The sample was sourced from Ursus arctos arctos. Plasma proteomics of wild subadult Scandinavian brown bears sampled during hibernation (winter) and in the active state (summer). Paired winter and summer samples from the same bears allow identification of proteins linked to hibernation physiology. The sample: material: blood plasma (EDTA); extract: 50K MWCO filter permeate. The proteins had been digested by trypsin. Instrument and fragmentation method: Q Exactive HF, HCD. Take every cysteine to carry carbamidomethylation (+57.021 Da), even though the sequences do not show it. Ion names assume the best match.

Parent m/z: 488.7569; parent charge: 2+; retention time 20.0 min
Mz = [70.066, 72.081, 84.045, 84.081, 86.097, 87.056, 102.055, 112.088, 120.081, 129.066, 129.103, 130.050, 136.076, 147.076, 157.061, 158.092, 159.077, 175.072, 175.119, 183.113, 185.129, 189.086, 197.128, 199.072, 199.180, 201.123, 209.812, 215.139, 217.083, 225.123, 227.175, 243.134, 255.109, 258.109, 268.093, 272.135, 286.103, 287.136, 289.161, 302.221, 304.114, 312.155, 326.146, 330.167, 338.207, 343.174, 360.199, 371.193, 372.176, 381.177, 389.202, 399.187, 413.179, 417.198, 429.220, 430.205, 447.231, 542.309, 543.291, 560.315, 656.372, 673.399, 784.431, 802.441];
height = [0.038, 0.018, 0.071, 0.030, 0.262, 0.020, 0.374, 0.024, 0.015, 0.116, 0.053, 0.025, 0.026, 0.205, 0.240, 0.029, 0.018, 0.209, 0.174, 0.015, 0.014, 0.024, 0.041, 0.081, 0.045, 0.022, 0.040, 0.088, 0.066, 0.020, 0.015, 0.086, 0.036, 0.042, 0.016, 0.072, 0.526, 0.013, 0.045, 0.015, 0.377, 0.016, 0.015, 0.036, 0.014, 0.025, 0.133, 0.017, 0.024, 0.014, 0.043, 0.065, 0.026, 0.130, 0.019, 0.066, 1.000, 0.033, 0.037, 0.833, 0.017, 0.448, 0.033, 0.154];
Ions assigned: imm(E-H2O) at 84.045, imm(L/I) at 86.097, imm(N) at 87.056, imm(E) at 102.055, imm(R-NH3) at 112.088, a(2) at 147.076, b(2)-H2O at 157.061, y(1)-NH3 at 158.092, internal SA at 159.077, b(2) at 175.072, y(1) at 175.119, internal IS-H2O at 183.113, internal SE-CO at 189.086, internal SE-H2O at 199.072, internal LI-CO at 199.180, internal IS at 201.123, internal EL-CO at 215.139, internal SE at 217.083, internal EL-H2O at 225.123, internal LI at 227.175, internal EL at 243.134, y(2)-NH3 at 272.135, b(3)-H2O at 286.103, y(2) at 289.161, b(3) at 304.114, internal SEL-H2O at 312.155, internal SEL at 330.167, y(3)-NH3 at 343.174, y(3) at 360.199, a(4) at 389.202, b(4)-H2O at 399.187, b(4) at 417.198, y(4)-H2O at 429.220, y(4)-NH3 at 430.205, y(4) at 447.231, y(5)-H2O at 542.309, y(5)-NH3 at 543.291, y(5) at 560.315, y(6)-NH3 at 656.372, y(6) at 673.399, y(7)-H2O at 784.431, y(7) at 802.441
Ranking:
1. SSELISANR | firm
Modifications: none
Chemical formula: C39H69N13O16
Precursor error: +0.7 ppm
Explained intensity: 91%
Cleavages seen: 7 of 8
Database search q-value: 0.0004
Neutral mass: 975.499 Da
Residues whose order the peaks leave open: none